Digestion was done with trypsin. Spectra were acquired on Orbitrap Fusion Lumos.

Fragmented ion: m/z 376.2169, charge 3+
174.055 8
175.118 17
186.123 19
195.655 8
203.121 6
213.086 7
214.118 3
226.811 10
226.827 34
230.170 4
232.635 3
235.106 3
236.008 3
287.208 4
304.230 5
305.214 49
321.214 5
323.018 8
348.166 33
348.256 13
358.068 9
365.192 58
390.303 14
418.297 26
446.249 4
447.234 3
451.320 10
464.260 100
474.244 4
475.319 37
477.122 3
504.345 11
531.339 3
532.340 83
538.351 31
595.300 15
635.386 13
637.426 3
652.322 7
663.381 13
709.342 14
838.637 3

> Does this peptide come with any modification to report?
Yes, as follows: a TMTpro tag on the N-terminus and oxidation to kynurenine on W6.

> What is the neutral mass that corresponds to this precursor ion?
1125.629 Da. Working: subtract the proton mass 1.00728 from the m/z, then multiply by 3.

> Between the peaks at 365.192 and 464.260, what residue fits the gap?
The residue mass of valine (V) is 99.068, which matches the gap of 99.068.

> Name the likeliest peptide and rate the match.
1) [TMTpro]-LGGMVW[Trp->Kynurenin]R (prob. 0.90)

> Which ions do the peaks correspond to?
| m/z | ion |
|---|---|
| 175.118 | y1 |
| 232.635 | y3 2+ |
| 305.214 | intact tag |
| 348.166 | y2-NH3 |
| 365.192 | y2 |
| 390.303 | a1 |
| 418.297 | b1 |
| 446.249 | y3-H2O |
| 447.234 | y3-NH3 |
| 464.260 | y3 |
| 475.319 | b2 |
| 504.345 | a3 |
| 532.340 | b3 |
| 595.300 | y4 |
| 635.386 | a4 |
| 652.322 | y5 |
| 663.381 | b4 |
| 709.342 | y6 |

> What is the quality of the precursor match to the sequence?
Computed m/z 376.2169, giving -0.1 ppm error.

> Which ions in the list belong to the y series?
y1, y2, y3, y4, y5 and y6.